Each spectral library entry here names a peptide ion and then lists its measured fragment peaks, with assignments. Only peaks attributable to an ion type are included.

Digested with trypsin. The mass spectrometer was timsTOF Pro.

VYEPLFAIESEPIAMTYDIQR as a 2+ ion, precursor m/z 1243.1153
<pre>
489.237 (rel. int. 0.02) (b4)
602.314 (rel. int. 0.04) (b5)
694.355 (rel. int. 0.04) (y5)
749.384 (rel. int. 0.05) (b6)
795.398 (rel. int. 0.02) (y6)
820.421 (rel. int. 0.06) (b7)
926.442 (rel. int. 0.02) (y7)
933.501 (rel. int. 0.06) (b8)
997.467 (rel. int. 0.01) (y8)
1149.572 (rel. int. 0.03) (b10)
1207.601 (rel. int. 0.05) (y10)
1234.608 (rel. int. 0.02) (precursor-NH3++)
1260.617 (rel. int. 0.01) (b11-H2O)
1278.621 (rel. int. 0.02) (b11)
1423.683 (rel. int. 0.02) (y12)
2094.051 (rel. int. 0.11) (y18)
2485.221 (rel. int. 1.00) (precursor)
</pre>
Estimated confidence: 99%

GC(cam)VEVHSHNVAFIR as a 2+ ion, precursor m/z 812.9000
<pre>
317.124 (rel. int. 0.01) (b3)
435.270 (rel. int. 0.01) (y3)
446.173 (rel. int. 0.03) (b4)
540.785 (rel. int. 0.02) (y9++)
605.371 (rel. int. 0.01) (y5)
654.302 (rel. int. 0.04) (a6)
682.295 (rel. int. 0.05) (b6)
719.422 (rel. int. 0.02) (y6)
769.321 (rel. int. 0.02) (b7)
856.473 (rel. int. 0.03) (y7)
943.508 (rel. int. 0.10) (y8)
1080.564 (rel. int. 0.08) (y9)
1179.625 (rel. int. 0.04) (y10)
1308.672 (rel. int. 0.05) (y11)
1407.744 (rel. int. 0.03) (y12)
1624.794 (rel. int. 1.00) (precursor)
</pre>
Estimated confidence: 99%

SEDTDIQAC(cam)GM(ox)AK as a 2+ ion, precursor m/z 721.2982
<pre>
217.078 (rel. int. 0.09) (b2)
314.092 (rel. int. 0.10) (b3-H2O)
332.106 (rel. int. 0.23) (b3)
415.146 (rel. int. 0.12) (b4-H2O)
422.205 (rel. int. 0.14) (y4)
433.155 (rel. int. 0.10) (b4)
461.147 (rel. int. 0.05) (EDTD internal)
518.233 (rel. int. 0.15) (y5-CH4SO)
530.169 (rel. int. 0.24) (b5-H2O)
548.181 (rel. int. 0.57) (b5)
582.234 (rel. int. 0.48) (y5)
589.273 (rel. int. 0.29) (y6-CH4SO)
633.269 (rel. int. 0.13) (a6)
653.271 (rel. int. 0.95) (y6)
661.267 (rel. int. 0.15) (b6)
717.335 (rel. int. 0.17) (y7-CH4SO)
764.308 (rel. int. 0.28) (y7-NH3)
771.318 (rel. int. 0.06) (b7-H2O)
781.329 (rel. int. 1.00) (y7)
789.319 (rel. int. 0.05) (b7)
830.415 (rel. int. 0.11) (y8-CH4SO)
894.414 (rel. int. 0.43) (y8)
945.445 (rel. int. 0.09) (y9-CH4SO)
1009.443 (rel. int. 0.35) (y9)
1110.486 (rel. int. 0.18) (y10)
1161.515 (rel. int. 0.09) (y11-CH4SO)
1207.500 (rel. int. 0.19) (y11-H2O)
1225.516 (rel. int. 0.26) (y11)
</pre>
Estimated confidence: 99%

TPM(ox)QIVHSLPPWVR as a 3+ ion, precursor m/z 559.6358
<pre>
389.185 (rel. int. 0.04) (M(ox)QI internal)
512.268 (rel. int. 0.07) (b9++)
557.319 (rel. int. 0.20) (y4)
637.342 (rel. int. 0.05) (y5-NH3)
654.371 (rel. int. 1.00) (y5)
767.458 (rel. int. 0.14) (y6)
854.486 (rel. int. 0.26) (y7)
910.443 (rel. int. 0.17) (b8)
1478.795 (rel. int. 0.28) (y12)
1575.852 (rel. int. 0.71) (y13)
1676.895 (rel. int. 0.68) (precursor)
</pre>
Estimated confidence: 99%